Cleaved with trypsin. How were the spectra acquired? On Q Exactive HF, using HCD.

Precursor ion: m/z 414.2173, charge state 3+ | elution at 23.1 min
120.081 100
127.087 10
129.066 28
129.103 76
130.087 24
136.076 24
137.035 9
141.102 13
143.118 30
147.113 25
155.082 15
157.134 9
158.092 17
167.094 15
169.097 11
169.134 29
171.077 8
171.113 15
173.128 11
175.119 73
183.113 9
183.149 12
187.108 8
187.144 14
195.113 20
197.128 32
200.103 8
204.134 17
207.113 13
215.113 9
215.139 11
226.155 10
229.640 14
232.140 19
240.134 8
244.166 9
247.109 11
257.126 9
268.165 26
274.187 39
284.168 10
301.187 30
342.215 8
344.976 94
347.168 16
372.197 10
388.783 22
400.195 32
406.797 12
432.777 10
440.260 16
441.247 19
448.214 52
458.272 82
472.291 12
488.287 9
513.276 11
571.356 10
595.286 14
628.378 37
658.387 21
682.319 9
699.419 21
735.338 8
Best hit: KYPVASFTD(cam)R, probability 75%
Neutral mass: 1239.630 Da
Fragment ions:
mz,ion
175.119,y1
347.168,y2
448.214,y3
595.286,y4
682.319,y5
195.113,b3++
488.287,b4
158.092,y1-NH3
735.338,y6-H2O
372.197,b3-NH3
268.165,internal-PVA
120.081,immonium F
136.076,immonium Y